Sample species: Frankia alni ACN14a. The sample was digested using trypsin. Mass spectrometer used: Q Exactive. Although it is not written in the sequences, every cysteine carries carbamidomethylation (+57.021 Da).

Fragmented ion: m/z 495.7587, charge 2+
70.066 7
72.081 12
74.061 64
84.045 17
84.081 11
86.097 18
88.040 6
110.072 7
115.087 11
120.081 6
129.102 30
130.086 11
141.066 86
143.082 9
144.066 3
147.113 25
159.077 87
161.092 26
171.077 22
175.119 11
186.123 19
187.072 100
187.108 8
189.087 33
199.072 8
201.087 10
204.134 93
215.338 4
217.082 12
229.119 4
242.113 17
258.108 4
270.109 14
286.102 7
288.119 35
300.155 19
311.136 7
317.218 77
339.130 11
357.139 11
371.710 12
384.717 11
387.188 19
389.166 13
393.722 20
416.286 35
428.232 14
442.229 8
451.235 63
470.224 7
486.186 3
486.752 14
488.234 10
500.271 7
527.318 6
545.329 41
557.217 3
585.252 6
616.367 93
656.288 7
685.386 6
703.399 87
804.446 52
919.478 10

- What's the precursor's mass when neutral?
  Mass (neutral) 989.503 Da, computed as (m/z − 1.00728) × 2.

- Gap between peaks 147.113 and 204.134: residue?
  The observed gap, 57.021, agrees with the residue mass of glycine (G), 57.021.

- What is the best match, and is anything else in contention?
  {"ADTSAEVLGK": 0.99}

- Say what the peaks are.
  147.113: y1; 204.134: y2; 317.218: y3; 416.286: y4; 545.329: y5; 616.367: y6; 703.399: y7; 804.446: y8; 919.478: y9; 187.072: b2; 288.119: b3; 129.102: y1-H2O; 130.086: y1-NH3; 186.123: y2-H2O; 187.108: y2-NH3; 527.318: y5-H2O; 685.386: y7-H2O; 393.722: y8-H2O++; 451.235: y9-H2O++; 270.109: b3-H2O; 357.139: b4-H2O; 557.217: b6-H2O; 656.288: b7-H2O; 159.077: a2; 486.752: p-H2O++; 161.092: internal-TS-CO; 171.077: internal-TS-H2O; 189.087: internal-TS; 199.072: internal-DT-H2O; 201.087: internal-AE; 217.082: internal-DT; 229.119: internal-EV; 300.155: internal-AEV; 387.188: internal-SAEV; 389.166: internal-TSAE; 72.081: imm(V); 74.061: imm(T); 84.045: imm(E-H2O); 84.081: imm(K-NH3); 86.097: imm(L/I); 88.040: imm(D)

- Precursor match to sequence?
  m/z calculated: 495.7587. Resulting error: -0.1 ppm.

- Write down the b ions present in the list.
  b2 and b3.

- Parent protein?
  Probable acetyl-CoA acetyltransferase (atoB, Q0RDD4), residues 222 to 231.